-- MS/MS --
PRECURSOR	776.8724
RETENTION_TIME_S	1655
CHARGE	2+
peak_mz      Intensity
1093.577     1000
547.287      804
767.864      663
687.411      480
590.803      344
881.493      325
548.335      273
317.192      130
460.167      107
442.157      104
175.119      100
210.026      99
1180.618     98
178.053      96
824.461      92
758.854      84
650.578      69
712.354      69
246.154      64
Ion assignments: 175.12 -> y1 +R, 246.15 -> y2 +A, 317.19 -> y3 +A, 687.41 -> y7, 824.46 -> y8 +H, 881.49 -> y9 +G, 1093.58 -> y11 +PD, 547.29 -> y11(2+), 1180.62 -> y12 +S, 590.80 -> y12(2+), 712.35 -> y15(2+) +GDA, 460.17 -> b5, 442.16 -> b5-H2O, 767.86 -> precursor-H2O(2+)
Likeliest peptide: EGDASPDGHGTLVAAR
Conf.: confident
Formula: C63H101N21O25
Share of listed intensity explained: 88%
Cleavages seen: 9 of 15
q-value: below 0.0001
Source protein: Proline--tRNA ligase (proS, A0A9R0U7E2)
Residues: 405-420
Protein's organism: Amycolatopsis mediterranei
Measured neutral mass: 1551.730 Da

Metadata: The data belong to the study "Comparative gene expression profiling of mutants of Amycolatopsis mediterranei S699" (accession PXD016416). Sampled organism(s): Amycolatopsis mediterranei S699. Recorded for this sample: material: cells. Enzymatic digestion was performed using trypsin. Run on Q Exactive.